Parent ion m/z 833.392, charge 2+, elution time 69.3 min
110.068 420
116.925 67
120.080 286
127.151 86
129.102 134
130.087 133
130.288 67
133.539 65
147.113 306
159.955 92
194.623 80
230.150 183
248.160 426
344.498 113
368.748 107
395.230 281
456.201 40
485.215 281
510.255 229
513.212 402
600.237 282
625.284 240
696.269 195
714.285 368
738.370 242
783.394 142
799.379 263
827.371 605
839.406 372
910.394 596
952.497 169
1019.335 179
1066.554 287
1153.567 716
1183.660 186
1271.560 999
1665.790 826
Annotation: y1 147.113; y2 248.160; y3 395.230; y4 510.255; y5 625.284; y6 738.370; y7 839.406; y8 952.497; y9 1066.554; y10 1153.567; b4 513.212; b5 600.237; b6 714.285; b7 827.371; b11 1271.560; y1-H2O 129.102; y1-NH3 130.087; y2-H2O 230.150; b6-H2O 696.269; b8-H2O 910.394; b8-NH3^2 456.201; a4 485.215; a7 799.379; Imm-F 120.080
Match: [Gln->pyro-Glu]-QYTHSNITLDDFTK
ID confidence: 99%
PTMs: cyclisation to pyroglutamate on the N-terminus; Molecular formula: C74H108N18O26; Monoisotopic mass: 1664.7682 Da; Share of listed intensity explained: 77%; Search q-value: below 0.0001; Observed mass: 1664.769 Da

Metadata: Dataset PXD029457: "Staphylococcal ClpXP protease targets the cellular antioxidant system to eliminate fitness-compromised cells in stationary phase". The sample under study is from Staphylococcus aureus. Proteolysis: trypsin. Recorded on Orbitrap Fusion Lumos.